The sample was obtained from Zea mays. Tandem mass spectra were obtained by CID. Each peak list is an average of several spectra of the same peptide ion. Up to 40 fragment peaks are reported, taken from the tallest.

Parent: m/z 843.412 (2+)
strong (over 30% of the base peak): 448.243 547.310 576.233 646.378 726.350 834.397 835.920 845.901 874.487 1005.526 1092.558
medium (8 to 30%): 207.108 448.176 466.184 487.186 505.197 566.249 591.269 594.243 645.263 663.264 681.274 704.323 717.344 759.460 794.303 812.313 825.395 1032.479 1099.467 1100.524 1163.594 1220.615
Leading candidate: SFSGSGASMDIVVSSVR (0.99)
Modifications: none
Elemental formula: C70H116N20O26S
Calculated mass: 1684.8090 Da
Residues whose order the peaks leave open: S1-F2, S3-S5, S14-R17
Matched peaks: 207.11 a2; 448.18 b5-H2O; 448.24 y4; 466.18 b5; 505.20 b6-H2O; 547.31 y5; 566.25 a7; 576.23 b7-H2O; 594.24 b7; 646.38 y6; 663.26 b8-H2O; 681.27 b8; 717.34 y15-H2O 2+; 726.35 y15 2+; 759.46 y7; 794.30 b9-H2O; 812.31 b9; 834.40 parent-H2O 2+; 874.49 y8; 1005.53 y9; 1092.56 y10; 1163.59 y11; 1220.62 y12